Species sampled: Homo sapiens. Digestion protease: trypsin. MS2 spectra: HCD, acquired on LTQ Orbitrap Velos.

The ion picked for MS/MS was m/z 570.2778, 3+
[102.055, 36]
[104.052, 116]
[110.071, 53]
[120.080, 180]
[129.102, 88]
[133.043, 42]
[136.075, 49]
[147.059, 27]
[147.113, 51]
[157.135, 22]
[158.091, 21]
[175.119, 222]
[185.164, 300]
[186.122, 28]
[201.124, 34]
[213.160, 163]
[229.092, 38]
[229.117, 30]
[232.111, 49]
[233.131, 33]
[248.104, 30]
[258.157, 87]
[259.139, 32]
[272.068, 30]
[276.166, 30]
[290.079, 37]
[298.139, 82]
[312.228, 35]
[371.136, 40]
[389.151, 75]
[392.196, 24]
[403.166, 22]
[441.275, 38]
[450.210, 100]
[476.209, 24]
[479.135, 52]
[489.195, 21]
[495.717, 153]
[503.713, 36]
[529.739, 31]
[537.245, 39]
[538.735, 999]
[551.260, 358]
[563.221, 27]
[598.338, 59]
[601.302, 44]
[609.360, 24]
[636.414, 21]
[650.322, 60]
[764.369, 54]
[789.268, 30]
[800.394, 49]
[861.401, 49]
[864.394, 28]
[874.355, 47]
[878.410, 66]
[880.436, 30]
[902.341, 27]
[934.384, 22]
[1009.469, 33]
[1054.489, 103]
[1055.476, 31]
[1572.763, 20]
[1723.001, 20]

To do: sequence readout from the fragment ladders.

At charge 3+, a precursor m/z of 570.2778 gives a neutral mass of 1707.812 Da.

y ladder as read from the C-terminus, with water plus a proton (19.018) as the base:
y1 175.119: +156.101 = R
y2 276.166: +101.047 = T
y? 450.210: +174.044 = an unread stretch
y? 551.260: +101.050 = T
y? 650.322: +99.062 = V
y? 764.369: +114.047 = N
y? 878.410: +114.041 = N
y? 1009.469: +131.059 = M
The gap from the last y ion to the whole peptide (MH+) is 699.35, which corresponds to an unread stretch

b series, read from the N-terminus, beginning at a proton (1.007):
b2 213.160: +212.153 = tentatively L/I + V, order unknown
b3 312.228: +99.068 = V
b4 441.275: +129.047 = E
b5 601.302: +160.027 = C(+57.02)

The complement of y 1009.469 lies 99.06 from b 601.302: V

Sequence with mass gaps: [gap 212.153]VEC[+57.0215]VMNNVT[gap 174.044]TR.

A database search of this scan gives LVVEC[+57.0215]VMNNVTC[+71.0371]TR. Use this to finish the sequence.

212.153 = LV (calculated 212.152)
174.044 = C[+71.0371] (calculated 174.046)
The peptide's calculated mass is 1707.811 Da.

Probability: 0.90
Identified fragments: imm. E 102.055, imm. M 104.052, imm. C(cam) 133.043, y1-NH3 158.091, y1 175.119, a2 185.164, b2 213.160, y2-H2O 258.157, y2-NH3 259.139, y2 276.166, b3 312.228, internal VEC[+57.0215]-H2O 371.136, internal VEC[+57.0215] 389.151, b4 441.275, y3 450.210, y4 551.260, b5 601.302, y5 650.322, y6 764.369, y7-NH3 861.401, y7 878.410, y8 1009.469